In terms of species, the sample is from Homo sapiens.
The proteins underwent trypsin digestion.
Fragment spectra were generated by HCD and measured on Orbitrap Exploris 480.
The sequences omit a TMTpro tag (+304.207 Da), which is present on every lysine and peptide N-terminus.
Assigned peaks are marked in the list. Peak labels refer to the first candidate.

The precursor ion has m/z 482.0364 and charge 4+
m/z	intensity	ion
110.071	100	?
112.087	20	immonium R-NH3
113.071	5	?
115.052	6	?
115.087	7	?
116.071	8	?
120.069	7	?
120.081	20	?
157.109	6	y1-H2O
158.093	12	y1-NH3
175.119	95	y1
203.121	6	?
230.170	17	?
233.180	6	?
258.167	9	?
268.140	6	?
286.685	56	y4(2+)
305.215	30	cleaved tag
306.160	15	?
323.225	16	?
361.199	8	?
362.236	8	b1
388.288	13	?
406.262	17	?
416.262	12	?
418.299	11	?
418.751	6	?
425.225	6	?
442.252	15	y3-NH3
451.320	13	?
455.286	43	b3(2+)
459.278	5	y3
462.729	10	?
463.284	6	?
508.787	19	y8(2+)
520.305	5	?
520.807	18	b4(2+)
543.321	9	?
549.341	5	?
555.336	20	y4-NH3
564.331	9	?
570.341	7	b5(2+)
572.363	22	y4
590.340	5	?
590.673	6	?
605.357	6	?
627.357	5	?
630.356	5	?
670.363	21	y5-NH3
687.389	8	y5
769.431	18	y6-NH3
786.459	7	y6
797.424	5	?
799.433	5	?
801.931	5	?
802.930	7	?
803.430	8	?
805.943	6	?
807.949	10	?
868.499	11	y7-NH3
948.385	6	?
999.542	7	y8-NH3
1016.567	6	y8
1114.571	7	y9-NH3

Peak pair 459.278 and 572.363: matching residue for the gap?
Gap 113.085: leucine or isoleucine (L/I), residue mass 113.084.

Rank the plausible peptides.
1) GKDMVVDIQRR (0.99)

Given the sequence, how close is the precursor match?
We calculate m/z 482.0366, so the error is -0.4 ppm.